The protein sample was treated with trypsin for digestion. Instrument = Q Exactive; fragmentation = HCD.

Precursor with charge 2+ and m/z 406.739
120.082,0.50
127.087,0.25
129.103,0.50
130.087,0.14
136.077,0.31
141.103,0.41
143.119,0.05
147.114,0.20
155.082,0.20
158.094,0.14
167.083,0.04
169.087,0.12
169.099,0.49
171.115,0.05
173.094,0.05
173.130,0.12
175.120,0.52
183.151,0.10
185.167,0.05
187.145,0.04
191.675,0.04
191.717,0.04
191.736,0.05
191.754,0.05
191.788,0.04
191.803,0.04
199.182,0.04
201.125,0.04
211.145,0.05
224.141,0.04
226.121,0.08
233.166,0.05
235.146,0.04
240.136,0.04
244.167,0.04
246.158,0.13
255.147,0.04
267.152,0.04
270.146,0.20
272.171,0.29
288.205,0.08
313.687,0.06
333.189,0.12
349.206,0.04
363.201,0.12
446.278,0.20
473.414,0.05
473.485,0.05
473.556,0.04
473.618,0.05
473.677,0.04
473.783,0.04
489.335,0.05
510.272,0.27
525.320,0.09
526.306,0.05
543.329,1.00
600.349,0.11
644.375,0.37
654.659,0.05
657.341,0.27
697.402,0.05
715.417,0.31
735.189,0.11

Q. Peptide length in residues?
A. Peptide length = 8 residues.

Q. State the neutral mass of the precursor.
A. From (m/z − 1.00728) × 2 we get 811.463 Da.

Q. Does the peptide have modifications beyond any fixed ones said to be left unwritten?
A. No modifications to list.

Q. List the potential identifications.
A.
1. PATPLASR | 0.98

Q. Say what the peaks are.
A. y5 at 543.329; y1 at 175.120; b2 at 169.099; a2 at 141.103; y6 at 644.375; y7 at 715.417; y5 2+ at 272.171; b3 at 270.146; internal AT-H2O at 155.082; y4 at 446.278; y1-NH3 at 158.094; y3 at 333.189; internal PL-CO at 183.151; y5-H2O at 525.320; y6-H2O 2+ at 313.687; internal AT at 173.094; internal PL at 211.145; y7-H2O at 697.402; y5-NH3 at 526.306; y7-H2O 2+ at 349.206

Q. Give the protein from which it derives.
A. Structure-specific endonuclease subunit SLX4 (SLX4, Q8IY92), residues 1258 to 1265.